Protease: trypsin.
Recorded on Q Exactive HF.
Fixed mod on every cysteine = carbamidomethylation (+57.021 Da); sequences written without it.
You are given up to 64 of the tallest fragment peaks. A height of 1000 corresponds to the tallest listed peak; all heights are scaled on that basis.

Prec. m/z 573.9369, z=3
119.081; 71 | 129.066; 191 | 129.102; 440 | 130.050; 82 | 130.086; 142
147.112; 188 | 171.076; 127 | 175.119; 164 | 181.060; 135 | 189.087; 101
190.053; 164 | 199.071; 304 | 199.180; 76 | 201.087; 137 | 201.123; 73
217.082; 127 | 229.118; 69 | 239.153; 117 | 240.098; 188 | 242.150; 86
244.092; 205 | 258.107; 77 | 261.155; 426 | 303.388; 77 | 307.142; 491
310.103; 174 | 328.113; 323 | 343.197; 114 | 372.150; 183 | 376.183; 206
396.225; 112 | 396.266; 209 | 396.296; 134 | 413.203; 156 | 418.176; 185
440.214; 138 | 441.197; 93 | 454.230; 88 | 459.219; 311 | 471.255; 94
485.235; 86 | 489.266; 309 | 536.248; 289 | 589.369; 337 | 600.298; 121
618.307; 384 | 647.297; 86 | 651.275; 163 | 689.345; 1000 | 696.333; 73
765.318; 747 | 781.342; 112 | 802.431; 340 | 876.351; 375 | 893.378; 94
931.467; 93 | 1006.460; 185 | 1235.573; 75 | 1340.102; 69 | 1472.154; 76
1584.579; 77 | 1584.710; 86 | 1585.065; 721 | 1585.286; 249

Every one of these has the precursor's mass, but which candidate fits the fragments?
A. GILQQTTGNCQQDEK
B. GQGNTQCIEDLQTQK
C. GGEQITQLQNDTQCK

C, that is, GGEQITQLQNDTQCK.

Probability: 99%
Marked peaks:
765.318  y6
307.142  y2
129.102  y1-H2O
876.351  y7-NH3
536.248  y4
244.092  b3
147.112  y1
418.176  y3-NH3
1006.460  y8
372.150  b4
651.275  y5
130.086  y1-NH3
343.197  int. QIT
893.378  y7
471.255  int. QITQ
485.235  b5
1235.573  y10
696.333  b7-H2O